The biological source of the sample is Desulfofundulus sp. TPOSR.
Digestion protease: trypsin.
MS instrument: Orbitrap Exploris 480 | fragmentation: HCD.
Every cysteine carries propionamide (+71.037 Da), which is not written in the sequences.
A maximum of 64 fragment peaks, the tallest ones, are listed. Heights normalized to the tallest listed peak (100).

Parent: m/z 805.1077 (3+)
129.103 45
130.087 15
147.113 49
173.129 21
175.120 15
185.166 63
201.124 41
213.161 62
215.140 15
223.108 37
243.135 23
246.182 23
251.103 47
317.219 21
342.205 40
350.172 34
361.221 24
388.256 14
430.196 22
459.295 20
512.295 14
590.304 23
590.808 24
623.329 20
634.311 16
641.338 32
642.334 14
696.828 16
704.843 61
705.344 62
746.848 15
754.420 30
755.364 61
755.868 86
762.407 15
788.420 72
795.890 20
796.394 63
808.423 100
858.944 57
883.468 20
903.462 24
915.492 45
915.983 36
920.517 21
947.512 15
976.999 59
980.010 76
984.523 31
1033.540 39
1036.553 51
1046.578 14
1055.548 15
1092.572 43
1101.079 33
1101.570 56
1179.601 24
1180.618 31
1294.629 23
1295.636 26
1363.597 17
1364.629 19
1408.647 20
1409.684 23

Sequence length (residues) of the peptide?
It contains 22 residues.

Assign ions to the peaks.
mz,ion
175.12,y1
361.22,y3
634.31,y6
762.41,y7
808.42,y15++
858.94,y16++
915.49,y17++
980.01,y18++
1036.55,y19++
1101.08,y20++
213.16,b2
342.21,b3
1092.57,y20-NH3++
185.17,a2

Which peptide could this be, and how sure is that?
- VLEIELTPEEKAALDKSAN(+0.98)SVR (85%)
- something else (15%)

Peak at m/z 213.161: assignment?
That peak, m/z 213.161, is b2: the first 2 residues (VL), charge 1+.

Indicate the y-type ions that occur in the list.
y1, y3, y6, y7, y15, y16, y17, y18, y19 and y20.

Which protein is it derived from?
Malate dehydrogenase (mdh, A0A1M6BJ77, Desulfofundulus thermosubterraneus), residues 280 to 301.

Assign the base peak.
The ion at m/z 808.423 is y15++, corresponding to the last 15 residues (PEEKAALDKSANSVR), charge 2+.